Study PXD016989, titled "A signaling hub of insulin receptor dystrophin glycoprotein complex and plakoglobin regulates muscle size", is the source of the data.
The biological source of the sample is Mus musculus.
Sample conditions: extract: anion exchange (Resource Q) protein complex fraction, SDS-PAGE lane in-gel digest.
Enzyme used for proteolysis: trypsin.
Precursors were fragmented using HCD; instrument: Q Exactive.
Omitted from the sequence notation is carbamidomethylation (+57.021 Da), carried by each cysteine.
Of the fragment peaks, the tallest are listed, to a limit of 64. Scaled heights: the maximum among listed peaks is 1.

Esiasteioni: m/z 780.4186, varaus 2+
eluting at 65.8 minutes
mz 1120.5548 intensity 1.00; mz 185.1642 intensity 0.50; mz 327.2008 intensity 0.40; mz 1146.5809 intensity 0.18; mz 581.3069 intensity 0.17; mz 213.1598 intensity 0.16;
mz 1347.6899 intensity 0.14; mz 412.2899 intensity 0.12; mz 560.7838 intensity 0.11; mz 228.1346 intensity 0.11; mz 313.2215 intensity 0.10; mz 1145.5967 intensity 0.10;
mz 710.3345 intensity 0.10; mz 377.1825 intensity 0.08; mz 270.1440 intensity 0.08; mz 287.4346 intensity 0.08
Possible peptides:
#1 VIGGLPDVVTIM(diox)EGK | low
Labelled peaks: 185.1642 a2 | 213.1598 b2 | 228.1346 int. IGG | 327.2008 b4 | 560.7838 y10²⁺ | 710.3345 y6 | 1120.5548 y10 | 1347.6899 y13